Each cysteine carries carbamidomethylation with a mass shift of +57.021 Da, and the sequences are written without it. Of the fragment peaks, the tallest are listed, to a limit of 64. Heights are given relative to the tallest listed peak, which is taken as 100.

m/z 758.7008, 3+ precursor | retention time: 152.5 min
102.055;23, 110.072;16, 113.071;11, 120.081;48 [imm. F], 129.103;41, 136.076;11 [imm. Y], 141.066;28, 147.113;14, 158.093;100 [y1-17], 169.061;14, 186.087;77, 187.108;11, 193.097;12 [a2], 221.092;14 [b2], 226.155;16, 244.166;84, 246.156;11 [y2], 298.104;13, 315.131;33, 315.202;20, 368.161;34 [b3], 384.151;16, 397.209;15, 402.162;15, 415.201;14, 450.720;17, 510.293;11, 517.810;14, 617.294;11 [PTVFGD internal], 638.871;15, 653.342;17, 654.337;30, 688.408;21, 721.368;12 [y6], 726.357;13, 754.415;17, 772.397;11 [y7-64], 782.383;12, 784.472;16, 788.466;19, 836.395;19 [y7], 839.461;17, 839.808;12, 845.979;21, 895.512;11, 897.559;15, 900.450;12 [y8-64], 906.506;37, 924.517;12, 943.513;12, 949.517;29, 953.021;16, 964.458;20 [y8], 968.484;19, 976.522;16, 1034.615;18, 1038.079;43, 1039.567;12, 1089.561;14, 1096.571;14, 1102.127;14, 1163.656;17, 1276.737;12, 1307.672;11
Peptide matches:
- GYFVQPTVFGDVQDNM[Oxidation]TIAR	90%
Mods: oxidation on M16
Chemical formula: C101H152N26O32S
Precursor mass error: +0.8 ppm
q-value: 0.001
Measured neutral mass: 2273.081 Da
Residues the ladder does not order: G1-Y2, V4-V12, N15-I18, A19-R20

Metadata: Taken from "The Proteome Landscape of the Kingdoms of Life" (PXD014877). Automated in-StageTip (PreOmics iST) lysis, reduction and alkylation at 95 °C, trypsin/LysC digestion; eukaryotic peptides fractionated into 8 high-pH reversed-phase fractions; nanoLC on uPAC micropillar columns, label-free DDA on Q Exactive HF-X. The sample: organism: Gallus gallus; fraction: high-pH fraction 7. Digest: trypsin. The data were collected using HCD fragmentation.